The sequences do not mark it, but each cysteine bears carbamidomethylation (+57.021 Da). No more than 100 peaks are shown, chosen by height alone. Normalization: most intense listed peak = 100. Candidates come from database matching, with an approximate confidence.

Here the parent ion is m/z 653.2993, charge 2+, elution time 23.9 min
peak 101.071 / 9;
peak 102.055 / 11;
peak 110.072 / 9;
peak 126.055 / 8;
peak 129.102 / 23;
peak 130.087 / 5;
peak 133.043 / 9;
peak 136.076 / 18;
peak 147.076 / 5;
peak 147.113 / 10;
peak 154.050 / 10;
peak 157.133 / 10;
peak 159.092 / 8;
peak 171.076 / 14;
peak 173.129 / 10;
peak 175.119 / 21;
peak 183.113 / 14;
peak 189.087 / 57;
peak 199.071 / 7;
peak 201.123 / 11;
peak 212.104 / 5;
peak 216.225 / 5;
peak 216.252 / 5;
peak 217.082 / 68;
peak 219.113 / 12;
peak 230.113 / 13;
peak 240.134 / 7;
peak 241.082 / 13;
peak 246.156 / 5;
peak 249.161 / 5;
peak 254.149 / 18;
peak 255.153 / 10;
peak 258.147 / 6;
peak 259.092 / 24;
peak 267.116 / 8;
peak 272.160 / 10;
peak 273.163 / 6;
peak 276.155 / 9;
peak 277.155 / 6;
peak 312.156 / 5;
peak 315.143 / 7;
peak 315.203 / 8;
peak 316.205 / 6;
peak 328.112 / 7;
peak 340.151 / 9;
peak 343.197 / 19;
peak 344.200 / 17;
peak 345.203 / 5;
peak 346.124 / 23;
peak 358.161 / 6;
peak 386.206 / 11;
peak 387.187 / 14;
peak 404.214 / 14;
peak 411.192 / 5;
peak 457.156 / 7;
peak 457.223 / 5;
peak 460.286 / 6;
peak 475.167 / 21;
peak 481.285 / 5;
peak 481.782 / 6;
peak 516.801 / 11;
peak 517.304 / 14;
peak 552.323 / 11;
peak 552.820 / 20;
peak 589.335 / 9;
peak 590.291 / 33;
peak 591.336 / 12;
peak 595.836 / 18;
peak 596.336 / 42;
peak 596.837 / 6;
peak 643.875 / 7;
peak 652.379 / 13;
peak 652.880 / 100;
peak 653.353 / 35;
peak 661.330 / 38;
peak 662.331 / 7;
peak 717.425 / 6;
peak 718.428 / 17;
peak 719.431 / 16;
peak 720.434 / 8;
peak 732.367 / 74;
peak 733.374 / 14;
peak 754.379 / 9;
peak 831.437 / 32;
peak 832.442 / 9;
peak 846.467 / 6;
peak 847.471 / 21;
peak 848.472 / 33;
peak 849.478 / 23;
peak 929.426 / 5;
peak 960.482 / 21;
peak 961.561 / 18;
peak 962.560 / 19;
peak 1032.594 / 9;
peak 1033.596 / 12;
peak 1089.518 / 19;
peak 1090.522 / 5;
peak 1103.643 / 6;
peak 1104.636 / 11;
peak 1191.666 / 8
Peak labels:
mz,ion
147.113,y1 +K
276.155,y2 +E
404.214,y3 +Q
590.291,y4 +W
661.330,y5 +A
732.367,y6 +A
831.437,y7 +V
960.482,y8 +E
1089.518,y9 +E
217.082,b2 +SE
346.124,b3 +E
475.167,b4 +E
129.102,y1-H2O
130.087,y1-NH3
258.147,y2-H2O
386.206,y3-H2O
387.187,y3-NH3
199.071,b2-H2O
328.112,b3-H2O
457.156,b4-H2O
189.087,a2
340.151,EEV-H2O internal
358.161,EEV internal
457.223,AAWQ internal
101.071,imm. Q
102.055,imm. E
159.092,imm. W
662.331,y5 M+1
733.374,y6 M+1
832.442,y7 M+1
1090.522,y9 M+1
Call: SEEEVAAWQEK
Conf.: 0.99
Calculated monoisotopic mass: 1304.5885 Da | Error: -3.4 ppm | Backbone bonds with an ion: 9 of 10 | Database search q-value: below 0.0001 | Observed mass: 1304.584 Da | Order not shown by the fragments: S1-E2

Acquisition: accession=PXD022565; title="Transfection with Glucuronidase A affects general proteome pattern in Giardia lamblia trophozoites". Sample species: Giardia duodenalis assemblage B. The study tests how stable transfection with a plasmid expressing a foreign gene (E. coli glucuronidase A, GusA, with a puromycin resistance marker) changes the whole proteome of Giardia lamblia WBC6 trophozoites. Untransfected and GusA-transfected trophozoites were compared by label-free shotgun proteomics with three biological replicates each and three repeat injections. The sample: strain: WBC6; material: trophozoites; genotype: wild type (untransfected); medium: modified TYI-S-33. The protease here was trypsin. MS instrument: Q Exactive HF | fragmentation: HCD.